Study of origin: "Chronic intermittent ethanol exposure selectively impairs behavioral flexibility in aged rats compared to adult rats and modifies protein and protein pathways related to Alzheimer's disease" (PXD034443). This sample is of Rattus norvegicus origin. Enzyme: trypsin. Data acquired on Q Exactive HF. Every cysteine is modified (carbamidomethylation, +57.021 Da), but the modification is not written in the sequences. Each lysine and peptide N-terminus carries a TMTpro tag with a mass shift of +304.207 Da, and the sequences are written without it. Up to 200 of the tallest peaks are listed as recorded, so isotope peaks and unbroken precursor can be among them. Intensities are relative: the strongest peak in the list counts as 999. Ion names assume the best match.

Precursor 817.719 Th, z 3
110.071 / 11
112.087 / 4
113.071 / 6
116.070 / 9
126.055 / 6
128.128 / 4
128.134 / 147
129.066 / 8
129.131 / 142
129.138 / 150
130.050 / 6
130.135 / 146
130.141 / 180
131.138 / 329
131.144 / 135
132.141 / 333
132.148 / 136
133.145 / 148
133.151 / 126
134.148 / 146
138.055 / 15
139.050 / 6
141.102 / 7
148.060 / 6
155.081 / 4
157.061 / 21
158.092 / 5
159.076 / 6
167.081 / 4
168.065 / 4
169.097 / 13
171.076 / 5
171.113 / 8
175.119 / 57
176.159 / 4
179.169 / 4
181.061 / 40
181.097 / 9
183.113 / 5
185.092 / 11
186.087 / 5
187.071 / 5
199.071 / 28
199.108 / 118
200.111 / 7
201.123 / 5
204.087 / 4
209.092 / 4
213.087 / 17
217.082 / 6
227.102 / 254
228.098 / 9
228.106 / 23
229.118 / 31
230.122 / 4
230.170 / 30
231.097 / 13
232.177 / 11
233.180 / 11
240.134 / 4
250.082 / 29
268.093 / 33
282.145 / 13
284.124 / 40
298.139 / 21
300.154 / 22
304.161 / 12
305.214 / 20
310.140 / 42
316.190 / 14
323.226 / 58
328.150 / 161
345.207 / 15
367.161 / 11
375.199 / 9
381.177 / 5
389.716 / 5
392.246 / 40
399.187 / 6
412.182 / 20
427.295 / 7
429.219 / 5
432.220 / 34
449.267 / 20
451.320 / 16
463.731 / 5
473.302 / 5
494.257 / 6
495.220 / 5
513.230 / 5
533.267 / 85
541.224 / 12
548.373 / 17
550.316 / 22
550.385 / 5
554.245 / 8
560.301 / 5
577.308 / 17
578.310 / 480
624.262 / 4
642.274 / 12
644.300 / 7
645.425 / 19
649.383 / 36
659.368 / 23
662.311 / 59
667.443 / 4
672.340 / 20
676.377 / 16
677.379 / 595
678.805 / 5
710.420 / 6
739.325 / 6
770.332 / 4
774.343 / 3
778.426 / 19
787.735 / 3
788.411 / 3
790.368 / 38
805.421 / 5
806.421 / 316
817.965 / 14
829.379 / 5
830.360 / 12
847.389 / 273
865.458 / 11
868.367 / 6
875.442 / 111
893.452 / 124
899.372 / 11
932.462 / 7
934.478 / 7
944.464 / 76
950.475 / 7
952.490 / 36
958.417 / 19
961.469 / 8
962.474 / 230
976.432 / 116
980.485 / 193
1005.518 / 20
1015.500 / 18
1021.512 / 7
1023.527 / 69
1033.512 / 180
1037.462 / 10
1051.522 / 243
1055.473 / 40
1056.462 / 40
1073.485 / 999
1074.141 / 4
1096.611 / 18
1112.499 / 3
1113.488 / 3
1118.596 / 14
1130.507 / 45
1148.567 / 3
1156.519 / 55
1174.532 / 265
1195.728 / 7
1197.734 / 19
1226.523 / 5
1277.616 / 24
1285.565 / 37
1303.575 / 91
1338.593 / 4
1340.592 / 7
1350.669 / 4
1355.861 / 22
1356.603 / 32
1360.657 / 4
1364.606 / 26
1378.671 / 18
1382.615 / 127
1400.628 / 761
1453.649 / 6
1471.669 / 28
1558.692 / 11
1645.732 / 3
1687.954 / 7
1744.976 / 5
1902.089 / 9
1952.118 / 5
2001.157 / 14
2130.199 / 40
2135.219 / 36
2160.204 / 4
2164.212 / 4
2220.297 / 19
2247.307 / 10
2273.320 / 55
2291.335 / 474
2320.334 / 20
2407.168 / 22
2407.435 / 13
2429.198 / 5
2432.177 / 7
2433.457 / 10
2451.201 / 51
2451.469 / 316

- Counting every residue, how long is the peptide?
  It has 21 residues.

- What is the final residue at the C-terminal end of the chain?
  It is arginine (R).

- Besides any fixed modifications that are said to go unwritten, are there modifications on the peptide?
  No, there is none to report.

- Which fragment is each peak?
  {"175.119": "y(1) +R", "304.161": "y(2) +E", "375.199": "y(3) +A", "432.220": "y(4) +G", "533.267": "y(5) +T", "662.311": "y(6) +E", "790.368": "y(7) +Q", "847.389": "y(8) +G", "976.432": "y(9) +E", "1073.485": "y(10) +P", "1174.532": "y(11) +T", "1303.575": "y(12) +E", "1400.628": "y(13) +P", "1471.669": "y(14) +A", "1558.692": "y(15) +S", "1645.732": "y(16) +S", "392.246": "b(1) +S", "449.267": "b(2) +G", "578.310": "b(3) +E", "677.379": "b(4) +V", "806.421": "b(5) +E", "893.452": "b(6) +S", "980.485": "b(7) +S", "1051.522": "b(8) +A", "1148.567": "b(9) +P", "1277.616": "b(10) +E", "1378.671": "b(11) +T", "158.092": "y(1)-17", "644.300": "y(6)-18", "829.379": "y(8)-18", "830.360": "y(8)-17", "958.417": "y(9)-18", "1055.473": "y(10)-18", "1056.462": "y(10)-17", "1156.519": "y(11)-18", "1285.565": "y(12)-18", "1382.615": "y(13)-18", "1453.649": "y(14)-18", "560.301": "b(3)-18", "659.368": "b(4)-18", "788.411": "b(5)-18", "875.442": "b(6)-18", "962.474": "b(7)-18", "1033.512": "b(8)-18", "1360.657": "b(11)-18", "550.316": "a(3)", "649.383": "a(4)", "778.426": "a(5)", "865.458": "a(6)", "952.490": "a(7)", "1023.527": "a(8)", "1350.669": "a(11)", "129.066": "internal GA", "141.102": "internal AP-28", "159.076": "internal SA", "169.097": "internal AP", "171.113": "internal TP-28", "181.097": "internal TP-18", "186.087": "internal GQ", "187.071": "internal GE", "199.071": "internal ES-18", "199.108": "internal TP", "201.123": "internal EV-28", "209.092": "internal PE-18", "213.087": "internal ET-18", "217.082": "internal ES", "227.102": "internal PE", "229.118": "internal EV", "231.097": "internal ET", "284.124": "internal PEG", "298.139": "internal APE", "310.140": "internal PET-18", "328.150": "internal PET", "399.187": "internal APET", "412.182": "internal PEGQ", "541.224": "internal PEGQE", "554.245": "internal PETPE", "642.274": "internal PEGQET", "112.087": "imm(R-17)", "305.214": "intact tag", "128.128": "tag reporter", "128.134": "tag reporter", "129.131": "tag reporter", "129.138": "tag reporter", "130.135": "tag reporter", "130.141": "tag reporter", "131.138": "tag reporter", "131.144": "tag reporter", "132.141": "tag reporter", "132.148": "tag reporter", "133.145": "tag reporter", "133.151": "tag reporter", "134.148": "tag reporter", "200.111": "internal TP+i", "228.106": "internal PE+i", "230.122": "internal EV+i"}

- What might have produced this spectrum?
  SGEVESSAPETPEGQETGAER
Certainty: 99%

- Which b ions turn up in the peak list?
  b1, b2, b3, b4, b5, b6, b7, b8, b9, b10 and b11.

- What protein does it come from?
  Probable RNA polymerase II nuclear localization protein SLC7A6OS (Slc7a6os, A6IYW4), residues 32 to 52.